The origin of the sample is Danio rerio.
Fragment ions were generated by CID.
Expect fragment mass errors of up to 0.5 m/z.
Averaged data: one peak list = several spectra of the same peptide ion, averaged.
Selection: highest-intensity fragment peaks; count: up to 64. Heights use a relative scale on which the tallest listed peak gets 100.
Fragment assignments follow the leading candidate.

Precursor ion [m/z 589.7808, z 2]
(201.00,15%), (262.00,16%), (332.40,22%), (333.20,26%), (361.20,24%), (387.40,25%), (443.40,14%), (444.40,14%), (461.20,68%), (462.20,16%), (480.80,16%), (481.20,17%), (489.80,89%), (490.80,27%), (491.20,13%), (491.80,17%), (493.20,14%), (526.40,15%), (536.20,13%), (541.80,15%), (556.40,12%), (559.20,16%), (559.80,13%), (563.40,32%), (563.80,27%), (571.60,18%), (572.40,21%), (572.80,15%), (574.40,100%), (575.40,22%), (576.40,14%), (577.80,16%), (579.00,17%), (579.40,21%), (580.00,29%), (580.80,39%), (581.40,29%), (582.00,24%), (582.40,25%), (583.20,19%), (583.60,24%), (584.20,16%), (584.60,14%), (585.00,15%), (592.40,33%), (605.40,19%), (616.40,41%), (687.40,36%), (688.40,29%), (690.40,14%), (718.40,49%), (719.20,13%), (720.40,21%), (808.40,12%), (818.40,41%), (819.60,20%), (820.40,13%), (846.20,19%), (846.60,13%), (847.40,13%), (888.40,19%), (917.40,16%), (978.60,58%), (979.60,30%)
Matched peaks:
- 461.20: y4
- 574.40: y5
- 687.40: y6
- 818.40: y7
- 978.60: y8
- 489.80: y8++
- 201.00: b2
- 361.20: b3
- 605.40: b5
- 718.40: b6
- 917.40: b8
- 556.40: y5-H2O
- 333.20: y3 or a3
- 580.80: parent-H2O++
- 462.20: y4 iso1
- 575.40: y5 iso1
- 819.60: y7 iso1
- 979.60: y8 iso1
Top hit: AEC[Carbamidomethyl]MLLQADK - high
Chemical formula: C48H83N13O17S2 | Share of listed intensity explained: 43% | Cleavages seen: 6 of 9 | Source protein: Plastin-3 (pls3, Q6DG81) | Location: 333-342 | Taxon: Danio rerio